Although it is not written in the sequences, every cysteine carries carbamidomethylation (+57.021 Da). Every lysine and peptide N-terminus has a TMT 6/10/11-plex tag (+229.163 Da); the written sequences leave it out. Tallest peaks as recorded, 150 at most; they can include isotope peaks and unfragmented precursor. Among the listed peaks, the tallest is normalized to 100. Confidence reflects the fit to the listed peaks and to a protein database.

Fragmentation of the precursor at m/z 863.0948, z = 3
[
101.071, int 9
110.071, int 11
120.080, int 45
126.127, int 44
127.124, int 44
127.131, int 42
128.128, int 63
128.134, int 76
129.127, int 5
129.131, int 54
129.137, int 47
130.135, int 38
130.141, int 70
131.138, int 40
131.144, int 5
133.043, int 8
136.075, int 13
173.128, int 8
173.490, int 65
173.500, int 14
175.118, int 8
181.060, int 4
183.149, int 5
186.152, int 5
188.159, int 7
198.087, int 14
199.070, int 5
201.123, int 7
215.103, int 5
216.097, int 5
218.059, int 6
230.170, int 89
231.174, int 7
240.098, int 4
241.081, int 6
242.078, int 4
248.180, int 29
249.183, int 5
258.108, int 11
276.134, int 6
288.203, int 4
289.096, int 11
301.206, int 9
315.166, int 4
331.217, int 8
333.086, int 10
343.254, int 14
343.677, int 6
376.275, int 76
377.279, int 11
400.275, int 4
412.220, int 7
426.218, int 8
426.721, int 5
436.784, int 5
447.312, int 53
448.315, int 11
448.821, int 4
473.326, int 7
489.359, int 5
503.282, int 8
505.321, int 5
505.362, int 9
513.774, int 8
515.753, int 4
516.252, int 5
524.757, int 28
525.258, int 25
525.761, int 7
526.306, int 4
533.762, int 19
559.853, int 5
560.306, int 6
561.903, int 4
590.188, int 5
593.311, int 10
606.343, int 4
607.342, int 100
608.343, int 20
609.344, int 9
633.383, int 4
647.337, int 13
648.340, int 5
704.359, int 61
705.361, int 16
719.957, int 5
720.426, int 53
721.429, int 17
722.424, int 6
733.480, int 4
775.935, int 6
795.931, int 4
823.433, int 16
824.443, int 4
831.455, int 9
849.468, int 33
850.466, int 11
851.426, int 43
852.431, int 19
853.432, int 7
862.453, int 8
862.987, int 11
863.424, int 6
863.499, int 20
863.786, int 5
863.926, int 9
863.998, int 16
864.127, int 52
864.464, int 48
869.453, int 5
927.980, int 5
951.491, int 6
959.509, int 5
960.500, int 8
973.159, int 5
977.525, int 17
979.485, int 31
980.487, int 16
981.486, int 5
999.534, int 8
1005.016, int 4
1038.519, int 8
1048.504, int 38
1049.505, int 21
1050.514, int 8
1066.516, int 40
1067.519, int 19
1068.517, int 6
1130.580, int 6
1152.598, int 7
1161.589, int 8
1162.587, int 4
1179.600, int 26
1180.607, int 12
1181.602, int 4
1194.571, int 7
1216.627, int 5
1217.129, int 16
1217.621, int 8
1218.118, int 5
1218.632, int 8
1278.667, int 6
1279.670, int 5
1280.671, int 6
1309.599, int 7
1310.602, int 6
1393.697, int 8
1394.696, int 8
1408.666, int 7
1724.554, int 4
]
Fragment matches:
imm Q: 101.071
imm F: 120.080
tag reporter: 126.127
tag reporter: 127.124
tag reporter: 127.131
tag reporter: 128.128
tag reporter: 128.134
tag reporter: 129.127
tag reporter: 129.131
tag reporter: 129.137
tag reporter: 130.135
tag reporter: 130.141
tag reporter: 131.138
tag reporter: 131.144
imm C(cam): 133.043
int. SI-CO: 173.128
int. QS-H2O: 198.087
int. SI: 201.123
int. VN[Deamidated]: 215.103
int. QS: 216.097
int. CG: 218.059
cleaved tag: 230.170
cleaved tag iso1: 231.174
int. QE-H2O: 240.098
int. QE: 258.108
int. FQ: 276.134
int. CQ: 289.096
int. N[Deamidated]GC: 333.086
b1+: 343.254
y1+: 376.275
y1+ iso1: 377.279
y2+: 447.312
y2+ iso1: 448.315
b2+: 503.282
b3+: 560.306
y3+: 607.342
y3+ iso1: 608.343
y3+ iso2: 609.344
b4+: 647.337
b4+ iso1: 648.340
b5+: 704.359
b5+ iso1: 705.361
y4+: 720.426
y4+ iso1: 721.429
a6+: 823.433
a6+ iso1: 824.443
y5-H2O+: 831.455
y5+: 849.468
y5+ iso1: 850.466
b6+: 851.426
b6+ iso1: 852.431
b6+ iso2: 853.432
a7+: 951.491
y6-H2O+: 959.509
y6-NH3+: 960.500
y6+: 977.525
b7+: 979.485
b7+ iso1: 980.487
b7+ iso2: 981.486
a8+: 1038.519
b8-H2O+: 1048.504
b8-H2O+ iso1: 1049.505
b8-H2O+ iso2: 1050.514
b8+: 1066.516
b8+ iso1: 1067.519
b8+ iso2: 1068.517
b9-H2O+: 1161.589
b9-H2O+ iso1: 1162.587
b9+: 1179.600
b9+ iso1: 1180.607
b9+ iso2: 1181.602
y8+: 1194.571
b10+: 1278.667
b10+ iso1: 1279.670
b10+ iso2: 1280.671
y9+: 1309.599
y9+ iso1: 1310.602
b11+: 1393.697
b11+ iso1: 1394.696
y10+: 1408.666
Leading candidate: LCGSGFQSIVN[Deamidated]GCQEICAK (firm, 99%)
Elemental formula: C103[13C]8H181N27[15N]2O35S3; Theoretical neutral mass: 2586.2646 Da; Precursor mass error: -0.8 ppm; Intensity explained: 72%; Backbone bonds with an ion: 17 of 18; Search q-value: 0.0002; Source protein: Acetyl-CoA acyltransferase 2 (ACAA2, A0A8D0NUH5); Organism: Sus scrofa; Precursor neutral mass: 2586.263 Da; Order not shown by the fragments: G12-C13

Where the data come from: Species sampled: Sus scrofa domesticus. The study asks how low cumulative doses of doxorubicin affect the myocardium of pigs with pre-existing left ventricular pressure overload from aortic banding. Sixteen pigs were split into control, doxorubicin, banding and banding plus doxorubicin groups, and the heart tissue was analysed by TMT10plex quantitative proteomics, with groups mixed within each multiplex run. Sample conditions: strain: Large White; material: myocardial tissue. Enzyme used for proteolysis: trypsin. Instrument: Orbitrap Fusion (fragmentation by HCD).